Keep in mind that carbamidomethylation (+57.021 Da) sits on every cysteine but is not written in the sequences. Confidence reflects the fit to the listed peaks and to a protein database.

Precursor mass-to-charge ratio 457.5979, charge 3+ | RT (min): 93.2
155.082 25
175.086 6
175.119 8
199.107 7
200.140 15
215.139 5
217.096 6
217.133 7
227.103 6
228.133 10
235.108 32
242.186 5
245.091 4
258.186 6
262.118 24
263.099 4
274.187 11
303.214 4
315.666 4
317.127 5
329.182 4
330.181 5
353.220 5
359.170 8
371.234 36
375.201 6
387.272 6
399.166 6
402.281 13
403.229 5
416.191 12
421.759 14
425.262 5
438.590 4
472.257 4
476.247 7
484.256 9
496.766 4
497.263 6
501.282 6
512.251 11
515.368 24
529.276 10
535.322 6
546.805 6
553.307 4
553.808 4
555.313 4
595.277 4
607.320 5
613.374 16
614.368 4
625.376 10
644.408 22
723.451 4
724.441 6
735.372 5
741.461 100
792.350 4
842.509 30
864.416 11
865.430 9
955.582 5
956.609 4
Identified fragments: 155.082: b2; 199.107: internal TP; 200.140: internal NI-CO; 215.139: internal IT; 227.103: internal PE; 228.133: internal NI; 258.186: y4++; 262.118: internal FN; 303.214: y2; 329.182: internal NIT; 359.170: internal PFN; 371.234: y6++; 375.201: internal FNI; 399.166: b4-NH3; 402.281: y3; 416.191: b4; 421.759: y7++; 438.590: y11+++; 472.257: internal PFNI; 476.247: internal FNIT; 501.282: a5; 512.251: b5-NH3; 515.368: y4; 529.276: b5; 535.322: y9++; 644.408: y5; 723.451: y6-H2O; 724.441: y6-NH3; 741.461: y6; 842.509: y7
Suggested sequence: GPFNITPELVRK
Probability: 0.99
Not ruled out: n/a
Mods: none; Precursor mass error: +0.1 ppm; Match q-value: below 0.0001; Protein match: Lon protease (lon, O66605); Protein positions: 580-591; Precursor neutral mass: 1369.772 Da

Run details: Source organism: Aquifex aeolicus. Sample details: strain: VF5; material: cells; medium: SME mineral medium with H2/CO2 and thiosulfate; time: late exponential phase; extract: soluble fraction. Digestion: trypsin. Setup: Q Exactive, HCD.